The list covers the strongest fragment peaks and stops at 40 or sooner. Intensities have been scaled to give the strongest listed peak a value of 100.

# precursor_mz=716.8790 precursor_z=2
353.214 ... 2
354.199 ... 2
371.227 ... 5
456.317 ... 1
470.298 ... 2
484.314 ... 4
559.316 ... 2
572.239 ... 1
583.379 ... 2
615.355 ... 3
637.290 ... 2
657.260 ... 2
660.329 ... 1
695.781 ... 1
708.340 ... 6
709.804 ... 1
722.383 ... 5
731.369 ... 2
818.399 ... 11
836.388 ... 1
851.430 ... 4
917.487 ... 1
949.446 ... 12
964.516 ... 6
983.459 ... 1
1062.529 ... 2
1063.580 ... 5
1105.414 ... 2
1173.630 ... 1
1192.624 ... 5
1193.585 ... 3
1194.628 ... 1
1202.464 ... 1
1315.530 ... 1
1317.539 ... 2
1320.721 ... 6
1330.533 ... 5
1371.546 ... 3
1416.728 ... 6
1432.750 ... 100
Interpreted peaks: 660.33: y5, 731.37: y6 +A, 818.40: y7 +S, 949.45: y8 +M, 1062.53: y9 +I, 371.23: b3 +KLE, 484.31: b4 +I, 615.36: b5 +M, 353.21: b3-H2O, 354.20: b3-NH3, 456.32: a4, 1432.75: precursor
Possible sequences:
- KLEIMSAQEIDR - probable, 90%
Chemical formula: C60H105N17O21S | Theoretical neutral mass: 1431.7392 Da | Precursor mass error: +3.0 ppm | Intensity explained: 64% | Cleavages seen: 5 of 11 | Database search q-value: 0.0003

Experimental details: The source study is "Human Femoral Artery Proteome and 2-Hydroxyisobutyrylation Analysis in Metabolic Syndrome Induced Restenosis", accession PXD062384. Source species: Homo sapiens. The sample was digested using trypsin. The measurements were made on timsTOF Pro. Fragments with a clear isotope pattern were recalculated as singly charged ions.